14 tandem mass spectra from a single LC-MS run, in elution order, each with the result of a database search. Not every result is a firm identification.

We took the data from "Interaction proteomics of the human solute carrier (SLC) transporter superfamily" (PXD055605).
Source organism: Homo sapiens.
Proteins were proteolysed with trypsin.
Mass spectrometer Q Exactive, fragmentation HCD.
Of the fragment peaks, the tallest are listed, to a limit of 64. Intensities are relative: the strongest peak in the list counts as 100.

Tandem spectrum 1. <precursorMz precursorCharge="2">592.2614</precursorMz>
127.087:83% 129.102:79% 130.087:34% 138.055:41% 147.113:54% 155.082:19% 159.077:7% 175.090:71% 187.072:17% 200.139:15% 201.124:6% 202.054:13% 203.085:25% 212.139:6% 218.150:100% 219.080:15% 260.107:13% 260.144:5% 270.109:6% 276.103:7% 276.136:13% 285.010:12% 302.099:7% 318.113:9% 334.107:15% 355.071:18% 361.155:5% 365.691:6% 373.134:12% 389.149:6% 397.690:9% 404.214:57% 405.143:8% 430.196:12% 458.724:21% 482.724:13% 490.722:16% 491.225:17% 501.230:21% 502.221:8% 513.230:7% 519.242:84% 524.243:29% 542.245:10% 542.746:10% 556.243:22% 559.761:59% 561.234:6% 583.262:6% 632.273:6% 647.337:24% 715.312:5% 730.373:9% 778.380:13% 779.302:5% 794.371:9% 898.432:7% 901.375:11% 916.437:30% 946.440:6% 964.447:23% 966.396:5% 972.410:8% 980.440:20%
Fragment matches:
mz,ion
147.113,y1
404.214,y3
501.230,b4
632.273,b5
779.302,b6
129.102,y1-H2O
130.087,y1-NH3
715.312,b6-CH4SO
972.410,b8-CH4SO
559.761,parent-CH4SO²⁺
Interpretation: KNEEMM[Oxidation]EQK with an M+1 precursor
Match confidence: outside chance

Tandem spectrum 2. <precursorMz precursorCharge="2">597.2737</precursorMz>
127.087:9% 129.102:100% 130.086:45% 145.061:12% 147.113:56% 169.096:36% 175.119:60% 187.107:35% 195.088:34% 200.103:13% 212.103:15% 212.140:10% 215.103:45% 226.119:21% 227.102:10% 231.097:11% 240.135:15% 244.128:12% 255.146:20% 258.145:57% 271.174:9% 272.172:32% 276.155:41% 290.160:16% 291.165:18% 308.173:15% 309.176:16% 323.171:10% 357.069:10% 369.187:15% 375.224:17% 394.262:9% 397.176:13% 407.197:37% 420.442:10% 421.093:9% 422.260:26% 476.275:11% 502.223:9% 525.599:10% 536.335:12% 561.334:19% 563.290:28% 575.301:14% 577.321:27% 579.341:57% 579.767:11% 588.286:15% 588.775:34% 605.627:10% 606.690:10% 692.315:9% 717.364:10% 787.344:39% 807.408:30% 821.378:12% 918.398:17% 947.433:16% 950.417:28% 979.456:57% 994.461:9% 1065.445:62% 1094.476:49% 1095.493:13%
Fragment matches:
mz,ion
147.113,y1
276.155,y2
407.197,y3
563.290,y5
692.315,y6
821.378,y7
950.417,y8
1065.445,y9
244.128,b2
502.223,b4
787.344,b7
918.398,b8
129.102,y1-H2O
130.086,y1-NH3
258.145,y2-H2O
226.119,b2-H2O
227.102,b2-NH3
Interpretation: KDQ[Deamidated]EEGVMEK
Match confidence: secure
Error: +3.9 ppm; Protein: Metal cation symporter ZIP14 (SLC39A14, Q15043); Organism: Homo sapiens

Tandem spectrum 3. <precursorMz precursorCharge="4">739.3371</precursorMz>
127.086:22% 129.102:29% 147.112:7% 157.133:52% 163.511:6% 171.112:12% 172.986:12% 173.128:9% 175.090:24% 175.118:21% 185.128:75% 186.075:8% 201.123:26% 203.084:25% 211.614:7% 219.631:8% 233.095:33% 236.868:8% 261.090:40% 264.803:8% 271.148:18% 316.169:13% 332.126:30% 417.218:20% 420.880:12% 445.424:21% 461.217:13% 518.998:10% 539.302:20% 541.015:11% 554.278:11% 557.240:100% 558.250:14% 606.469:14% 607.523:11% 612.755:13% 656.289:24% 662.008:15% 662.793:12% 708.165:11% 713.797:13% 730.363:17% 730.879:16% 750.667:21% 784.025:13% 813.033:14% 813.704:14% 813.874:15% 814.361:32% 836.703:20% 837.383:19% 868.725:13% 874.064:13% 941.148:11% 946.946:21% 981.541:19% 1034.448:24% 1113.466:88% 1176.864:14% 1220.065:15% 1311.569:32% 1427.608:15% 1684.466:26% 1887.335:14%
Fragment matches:
mz,ion
175.118,y1
417.218,y3
554.278,y4
814.361,y6
1113.466,y9
557.240,y9²⁺
1311.569,y11
656.289,y11²⁺
713.797,y12²⁺
784.025,y21³⁺
813.033,y22³⁺
836.703,y23³⁺
185.128,b2
316.169,b3
157.133,a2
332.126,internal AME
Interpretation: IAMEASTNSGVHEAKDPTPSDEMHNQR with an M+2 precursor
Match confidence: probable
Protein: Pecanex-like protein 1 (PCNX1, Q96RV3); Organism: Homo sapiens

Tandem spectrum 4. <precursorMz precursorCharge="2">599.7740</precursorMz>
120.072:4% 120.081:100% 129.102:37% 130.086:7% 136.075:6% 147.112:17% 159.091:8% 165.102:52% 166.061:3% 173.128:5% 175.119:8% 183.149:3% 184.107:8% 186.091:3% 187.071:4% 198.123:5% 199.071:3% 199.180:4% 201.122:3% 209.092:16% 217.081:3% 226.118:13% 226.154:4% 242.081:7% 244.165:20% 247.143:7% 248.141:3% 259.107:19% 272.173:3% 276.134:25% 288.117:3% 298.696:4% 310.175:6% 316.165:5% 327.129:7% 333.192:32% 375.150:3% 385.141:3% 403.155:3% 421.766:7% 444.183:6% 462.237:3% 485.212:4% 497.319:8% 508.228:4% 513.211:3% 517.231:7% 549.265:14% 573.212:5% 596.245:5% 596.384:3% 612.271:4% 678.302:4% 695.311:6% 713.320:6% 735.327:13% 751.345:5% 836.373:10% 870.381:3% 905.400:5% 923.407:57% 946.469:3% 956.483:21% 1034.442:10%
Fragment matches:
mz,ion
147.112,y1
333.192,y2
462.237,y3
549.265,y4
678.302,y5
735.327,y6
836.373,y7
923.407,y8
276.134,b2
129.102,y1-H2O
130.086,y1-NH3
316.165,y2-NH3
905.400,y8-H2O
517.231,y9-H2O²⁺
259.107,b2-NH3
248.141,a2
187.071,internal GE
199.071,internal ES-H2O
217.081,internal ES
288.117,internal TGE
375.150,internal STGE
120.081,Imm-F
159.091,Imm-W
Interpretation: FQSTGESEWK
Match confidence: secure
Error: +2.7 ppm; Protein: Complement component 1 Q subcomponent-binding protein, mitochondrial (C1QBP, Q07021); Organism: Homo sapiens; Specificity: one end was not made by the enzyme

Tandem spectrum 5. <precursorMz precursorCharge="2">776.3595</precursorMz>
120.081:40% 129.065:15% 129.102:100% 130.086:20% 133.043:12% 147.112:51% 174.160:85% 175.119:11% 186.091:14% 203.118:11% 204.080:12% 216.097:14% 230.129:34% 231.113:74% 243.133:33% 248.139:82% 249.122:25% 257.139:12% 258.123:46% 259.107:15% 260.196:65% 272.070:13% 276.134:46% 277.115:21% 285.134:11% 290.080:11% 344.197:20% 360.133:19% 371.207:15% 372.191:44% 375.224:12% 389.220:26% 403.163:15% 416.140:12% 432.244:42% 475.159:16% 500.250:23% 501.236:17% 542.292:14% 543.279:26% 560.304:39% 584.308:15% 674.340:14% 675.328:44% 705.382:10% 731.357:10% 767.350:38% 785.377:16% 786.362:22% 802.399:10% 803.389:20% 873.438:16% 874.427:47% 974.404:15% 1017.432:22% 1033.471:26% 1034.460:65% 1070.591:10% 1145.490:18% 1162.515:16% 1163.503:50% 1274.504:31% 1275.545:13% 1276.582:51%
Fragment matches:
mz,ion
147.112,y1
260.196,y2
375.224,y3
432.244,y4
560.304,y5
675.328,y6
803.389,y7
874.427,y8
1034.460,y9
1163.503,y10
1276.582,y11
276.134,b2
389.220,b3
129.102,y1-H2O
130.086,y1-NH3
542.292,y5-H2O
543.279,y5-NH3
785.377,y7-H2O
786.362,y7-NH3
1017.432,y9-NH3
1145.490,y10-H2O
258.123,b2-H2O
259.107,b2-NH3
371.207,b3-H2O
372.191,b3-NH3
500.250,b4-H2O
501.236,b4-NH3
974.404,b8-H2O
1274.504,b11-H2O
248.139,a2
767.350,parent-H2O²⁺
243.133,internal LE
272.070,internal EC[Carbamidomethyl]-H2O
290.080,internal EC[Carbamidomethyl]
360.133,internal C[Carbamidomethyl]AQ
403.163,internal LEC[Carbamidomethyl]
416.140,internal N[Deamidated]QGD
475.159,internal C[Carbamidomethyl]AQN[Deamidated]
120.081,Imm-F
133.043,Imm-C(cam)
Interpretation: QFLEC[Carbamidomethyl]AQN[Deamidated]QGDIK
Match confidence: probable
Error: +0.6 ppm

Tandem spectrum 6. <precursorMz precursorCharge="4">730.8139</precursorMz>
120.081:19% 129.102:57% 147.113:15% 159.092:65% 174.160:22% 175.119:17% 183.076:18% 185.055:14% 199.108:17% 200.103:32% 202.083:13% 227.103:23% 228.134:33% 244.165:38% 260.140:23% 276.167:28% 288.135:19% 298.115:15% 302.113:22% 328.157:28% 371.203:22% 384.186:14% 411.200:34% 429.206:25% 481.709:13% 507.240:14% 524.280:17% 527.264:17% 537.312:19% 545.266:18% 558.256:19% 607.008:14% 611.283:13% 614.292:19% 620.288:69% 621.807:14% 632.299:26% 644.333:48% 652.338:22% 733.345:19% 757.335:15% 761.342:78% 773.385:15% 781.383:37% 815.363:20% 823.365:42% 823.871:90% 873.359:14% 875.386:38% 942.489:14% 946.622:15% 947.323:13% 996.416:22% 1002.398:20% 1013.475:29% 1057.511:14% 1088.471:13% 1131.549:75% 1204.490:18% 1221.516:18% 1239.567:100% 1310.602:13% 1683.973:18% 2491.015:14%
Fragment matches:
mz,ion
147.113,y1
244.165,y2
537.312,y5
652.338,y6
781.383,y7
1013.475,y9
507.240,y9²⁺
1239.567,y11
620.288,y11²⁺
1310.602,y12
371.203,b3
545.266,b5
632.299,b6
761.342,b7
875.386,b8
481.709,b9²⁺
129.102,y1-H2O
611.283,y11-H2O²⁺
120.081,b2-NH3²⁺
527.264,b5-H2O
614.292,b6-H2O
1088.471,b11-H2O
733.345,a7
199.108,internal PE-CO
202.083,internal NS
227.103,internal PE
302.113,internal DW
159.092,Imm-W
Interpretation: RVDSSSENSGSDWDSAPETMEDVGHPK with an M+1 precursor
Match confidence: secure
Protein: Uncharacterized protein C6orf47 (C6orf47, O95873); Organism: Homo sapiens

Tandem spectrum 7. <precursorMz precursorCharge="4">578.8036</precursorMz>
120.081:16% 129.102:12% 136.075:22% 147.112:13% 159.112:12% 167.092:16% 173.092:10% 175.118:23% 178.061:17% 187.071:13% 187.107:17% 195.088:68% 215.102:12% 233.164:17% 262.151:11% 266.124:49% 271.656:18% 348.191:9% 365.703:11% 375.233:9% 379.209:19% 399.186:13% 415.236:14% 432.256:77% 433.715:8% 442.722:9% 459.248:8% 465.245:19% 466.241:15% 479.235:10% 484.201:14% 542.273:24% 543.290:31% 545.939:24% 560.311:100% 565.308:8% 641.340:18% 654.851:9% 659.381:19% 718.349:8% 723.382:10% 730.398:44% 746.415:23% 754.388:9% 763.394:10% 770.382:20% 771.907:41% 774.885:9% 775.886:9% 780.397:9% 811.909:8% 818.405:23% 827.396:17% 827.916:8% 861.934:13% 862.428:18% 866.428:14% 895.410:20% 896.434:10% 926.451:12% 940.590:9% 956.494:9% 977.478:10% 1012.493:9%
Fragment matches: -
Interpretation: unknown

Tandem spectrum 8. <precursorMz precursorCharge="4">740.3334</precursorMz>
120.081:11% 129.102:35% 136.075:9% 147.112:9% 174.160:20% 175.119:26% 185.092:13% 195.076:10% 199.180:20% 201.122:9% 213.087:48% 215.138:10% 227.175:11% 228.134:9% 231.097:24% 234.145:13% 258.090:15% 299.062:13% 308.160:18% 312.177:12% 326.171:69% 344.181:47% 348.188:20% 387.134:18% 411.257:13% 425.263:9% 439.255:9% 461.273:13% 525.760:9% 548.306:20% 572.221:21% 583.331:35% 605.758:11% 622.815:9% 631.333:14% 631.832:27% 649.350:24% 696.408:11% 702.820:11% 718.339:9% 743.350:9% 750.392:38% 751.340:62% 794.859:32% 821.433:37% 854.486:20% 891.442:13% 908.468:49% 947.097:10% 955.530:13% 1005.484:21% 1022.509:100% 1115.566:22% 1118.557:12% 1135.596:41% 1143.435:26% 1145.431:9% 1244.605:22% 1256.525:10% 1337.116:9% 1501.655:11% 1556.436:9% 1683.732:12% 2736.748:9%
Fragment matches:
mz,ion
175.119,y1
312.177,y2
425.263,y3
583.331,y5
696.408,y6
854.486,y8
955.530,y9
1115.566,y10
1244.605,y11
622.815,y11²⁺
702.820,y12²⁺
751.340,y13²⁺
794.859,y14²⁺
1143.435,b10
572.221,b10²⁺
1256.525,b11
387.134,internal PC[Carbamidomethyl]E
411.257,internal LLSP
Interpretation: IC[Carbamidomethyl]HEGSSQEDLLSPC[Carbamidomethyl]EC[Carbamidomethyl]TGTLGTIHR with an M+1 precursor
Match confidence: secure
Protein: E3 ubiquitin-protein ligase MARCHF3 (MARCHF3, Q86UD3); Organism: Homo sapiens

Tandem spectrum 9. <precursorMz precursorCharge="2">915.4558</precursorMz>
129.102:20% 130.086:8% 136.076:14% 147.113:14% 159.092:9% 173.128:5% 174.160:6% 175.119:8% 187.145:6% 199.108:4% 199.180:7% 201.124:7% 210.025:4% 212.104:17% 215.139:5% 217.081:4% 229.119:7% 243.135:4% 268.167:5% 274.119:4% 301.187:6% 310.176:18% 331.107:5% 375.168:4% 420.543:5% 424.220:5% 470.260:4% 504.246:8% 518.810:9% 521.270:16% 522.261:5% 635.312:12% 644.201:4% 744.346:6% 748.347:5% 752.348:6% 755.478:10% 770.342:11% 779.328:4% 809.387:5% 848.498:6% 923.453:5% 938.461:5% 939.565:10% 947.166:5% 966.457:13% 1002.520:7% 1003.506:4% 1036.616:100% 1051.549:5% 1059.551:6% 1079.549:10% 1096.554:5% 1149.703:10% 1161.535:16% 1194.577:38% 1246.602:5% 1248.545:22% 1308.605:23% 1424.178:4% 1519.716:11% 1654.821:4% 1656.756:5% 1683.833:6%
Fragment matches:
mz,ion
175.119,y1
755.478,y7
939.565,y9
1036.616,y10
518.810,y10²⁺
1149.703,y11
217.081,b2
1654.821,b16
268.167,internal PGL
375.168,internal TC[Carbamidomethyl]L
Interpretation: SEDSTC[Carbamidomethyl]LPPSPGLITVR with an M+1 precursor
Match confidence: favoured

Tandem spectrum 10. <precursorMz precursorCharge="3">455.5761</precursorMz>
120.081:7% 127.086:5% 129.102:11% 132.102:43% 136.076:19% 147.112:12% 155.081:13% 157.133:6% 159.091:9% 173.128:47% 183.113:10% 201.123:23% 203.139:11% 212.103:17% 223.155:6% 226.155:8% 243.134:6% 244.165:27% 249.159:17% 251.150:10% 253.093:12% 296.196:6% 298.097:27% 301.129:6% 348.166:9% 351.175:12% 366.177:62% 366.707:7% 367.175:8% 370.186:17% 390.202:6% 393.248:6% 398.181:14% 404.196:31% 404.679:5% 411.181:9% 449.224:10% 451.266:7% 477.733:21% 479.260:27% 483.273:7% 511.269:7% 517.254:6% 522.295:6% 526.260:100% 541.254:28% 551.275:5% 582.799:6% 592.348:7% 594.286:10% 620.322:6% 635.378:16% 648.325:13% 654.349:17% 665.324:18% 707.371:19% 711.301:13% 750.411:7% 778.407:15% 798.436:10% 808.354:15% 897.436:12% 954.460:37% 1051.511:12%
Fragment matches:
mz,ion
147.112,y1
244.165,y2
404.196,y3
541.254,y4
897.436,y7
449.224,y7²⁺
954.460,y8
477.733,y8²⁺
1051.511,y9
526.260,y9²⁺
351.175,y9³⁺
582.799,y10²⁺
201.123,b2
129.102,y1-H2O
226.155,y2-H2O
183.113,b2-H2O
296.196,b3-H2O
393.248,b4-H2O
173.128,a2
127.086,internal PG-CO
155.081,internal PG
212.103,internal PGG
223.155,internal LH-CO
251.150,internal LH
298.097,internal HC[Carbamidomethyl]
301.129,internal GGW
398.181,internal PGGW
411.181,internal LHC[Carbamidomethyl]
511.269,internal PGGWL
648.325,internal PGGWLH
159.091,Imm-W
Interpretation: LSLPGGWLHC[Carbamidomethyl]PK
Match confidence: secure
Error: -0.4 ppm; Protein: Solute carrier family 15 member 3 (SLC15A3, Q8IY34); Organism: Homo sapiens; Specificity: one end was not made by the enzyme

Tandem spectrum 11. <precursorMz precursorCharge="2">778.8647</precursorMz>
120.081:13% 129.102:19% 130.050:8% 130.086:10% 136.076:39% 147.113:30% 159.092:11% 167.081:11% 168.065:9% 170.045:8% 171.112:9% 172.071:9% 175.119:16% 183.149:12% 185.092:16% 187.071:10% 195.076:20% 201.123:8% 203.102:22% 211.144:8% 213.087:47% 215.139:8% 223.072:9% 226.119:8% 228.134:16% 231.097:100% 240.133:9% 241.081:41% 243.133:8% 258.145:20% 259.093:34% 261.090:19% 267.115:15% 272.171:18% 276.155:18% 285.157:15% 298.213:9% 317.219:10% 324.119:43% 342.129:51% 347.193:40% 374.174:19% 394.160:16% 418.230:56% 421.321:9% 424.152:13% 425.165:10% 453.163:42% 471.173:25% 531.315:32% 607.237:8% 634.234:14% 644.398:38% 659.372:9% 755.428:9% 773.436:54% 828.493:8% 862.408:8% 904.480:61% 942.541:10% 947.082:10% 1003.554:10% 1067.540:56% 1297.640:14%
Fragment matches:
mz,ion
147.113,y1
276.155,y2
347.193,y3
418.230,y4
531.315,y5
644.398,y6
773.436,y7
904.480,y8
1067.540,y9
1297.640,y11
259.093,b2
129.102,y1-H2O
130.086,y1-NH3
258.145,y2-H2O
755.428,y7-H2O
241.081,b2-H2O
342.129,b3-H2O
471.173,b4-H2O
634.234,b5-H2O
231.097,a2
215.139,internal EL-CO
243.133,internal EL
261.090,internal ME
298.213,internal LLA
374.174,internal MEL
394.160,internal TEY
424.152,internal EYM
136.076,Imm-Y
Interpretation: EETEYMELLAAEK with an M+1 precursor
Match confidence: secure
Protein: Transmembrane and coiled-coil domain-containing protein 3 (TMCO3, Q6UWJ1); Organism: Homo sapiens

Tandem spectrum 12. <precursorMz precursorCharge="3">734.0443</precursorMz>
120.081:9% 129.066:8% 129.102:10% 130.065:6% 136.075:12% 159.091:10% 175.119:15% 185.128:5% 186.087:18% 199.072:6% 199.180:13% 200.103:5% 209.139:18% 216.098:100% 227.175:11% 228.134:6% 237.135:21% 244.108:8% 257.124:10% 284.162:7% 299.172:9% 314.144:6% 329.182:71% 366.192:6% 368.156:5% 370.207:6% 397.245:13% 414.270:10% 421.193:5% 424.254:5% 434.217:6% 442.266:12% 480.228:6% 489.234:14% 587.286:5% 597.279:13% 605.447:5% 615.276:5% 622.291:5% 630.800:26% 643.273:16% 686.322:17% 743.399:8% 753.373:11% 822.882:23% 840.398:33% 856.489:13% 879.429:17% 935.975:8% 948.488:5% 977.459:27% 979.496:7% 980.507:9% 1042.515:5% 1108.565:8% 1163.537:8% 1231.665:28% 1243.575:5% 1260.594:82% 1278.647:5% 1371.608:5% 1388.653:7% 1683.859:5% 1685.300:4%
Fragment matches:
mz,ion
175.119,y1
434.217,y3
597.279,y4
753.373,y6
840.398,y7
977.459,y8
489.234,y8²⁺
1163.537,y9
1260.594,y10
630.800,y10²⁺
1388.653,y11
822.882,y14²⁺
879.429,y15²⁺
935.975,y16²⁺
216.098,b2
329.182,b3
442.266,b4
480.228,y8-H2O²⁺
1243.575,y10-NH3
622.291,y10-NH3²⁺
686.322,y11-NH3²⁺
199.072,b2-NH3
424.254,b4-H2O
414.270,a4
185.128,internal IA
186.087,internal AN
199.180,internal LL-CO
200.103,internal AQ
227.175,internal LL
228.134,internal NL
257.124,internal ANA
299.172,internal IAN
314.144,internal NAQ
370.207,internal IANA
136.075,Imm-Y
159.091,Imm-W
Interpretation: TNLLIANAQPWHSGVYVC[Carbamidomethyl]R with an M+1 precursor
Match confidence: secure
Protein: Immunoglobulin superfamily DCC subclass member 4 (IGDCC4, Q8TDY8); Organism: Homo sapiens

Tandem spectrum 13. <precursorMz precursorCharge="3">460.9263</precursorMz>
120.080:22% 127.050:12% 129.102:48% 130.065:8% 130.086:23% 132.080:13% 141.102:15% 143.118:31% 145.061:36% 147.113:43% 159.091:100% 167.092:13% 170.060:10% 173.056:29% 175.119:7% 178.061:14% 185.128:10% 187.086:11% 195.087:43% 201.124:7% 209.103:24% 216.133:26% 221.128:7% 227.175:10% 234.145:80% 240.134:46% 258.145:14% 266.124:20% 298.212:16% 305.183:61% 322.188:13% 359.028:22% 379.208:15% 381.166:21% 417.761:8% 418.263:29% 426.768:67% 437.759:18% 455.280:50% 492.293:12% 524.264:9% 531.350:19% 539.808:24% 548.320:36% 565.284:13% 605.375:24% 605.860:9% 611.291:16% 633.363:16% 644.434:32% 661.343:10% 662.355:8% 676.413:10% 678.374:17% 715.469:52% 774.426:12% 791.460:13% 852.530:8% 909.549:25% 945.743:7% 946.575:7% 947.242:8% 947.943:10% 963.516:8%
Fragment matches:
mz,ion
147.113,y1
234.145,y2
305.183,y3
418.263,y4
531.350,y5
644.434,y6
715.469,y7
852.530,y8
426.768,y8²⁺
909.549,y9
455.280,y9²⁺
548.320,y10²⁺
173.056,b2
129.102,y1-H2O
130.086,y1-NH3
216.133,y2-H2O
201.124,y4-NH3²⁺
417.761,y8-H2O²⁺
539.808,y10-NH3²⁺
145.061,a2
258.145,a3
167.092,internal GH-CO
185.128,internal AL
195.087,internal GH
209.103,internal HA
227.175,internal LL
266.124,internal GHA
298.212,internal ALL
322.188,internal HAL
379.208,internal GHAL
381.166,internal WGH
159.091,Imm-W
Interpretation: N[Deamidated]GLWGHALLLASK
Match confidence: secure
Error: +0.7 ppm; Protein: Protein transport protein Sec16A (SEC16A, O15027); Organism: Homo sapiens

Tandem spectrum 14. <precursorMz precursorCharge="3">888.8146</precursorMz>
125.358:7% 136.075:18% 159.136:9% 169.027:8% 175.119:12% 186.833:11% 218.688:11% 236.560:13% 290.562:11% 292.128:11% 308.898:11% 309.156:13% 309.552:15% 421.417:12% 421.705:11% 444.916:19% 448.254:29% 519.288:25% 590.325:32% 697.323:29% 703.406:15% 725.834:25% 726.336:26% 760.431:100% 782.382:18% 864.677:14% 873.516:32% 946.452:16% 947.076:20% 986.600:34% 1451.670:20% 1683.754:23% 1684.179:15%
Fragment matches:
mz,ion
175.119,y1
448.254,y4
519.288,y5
590.325,y6
703.406,y7
760.431,y8
873.516,y9
986.600,y10
292.128,internal YAG
136.075,Imm-Y
Interpretation: SSPSPYC[Carbamidomethyl]APVLYAGLLLLGLAASSVR with an M+2 precursor
Match confidence: probable
Protein: Solute carrier family 15 member 3 (SLC15A3, Q8IY34); Organism: Homo sapiens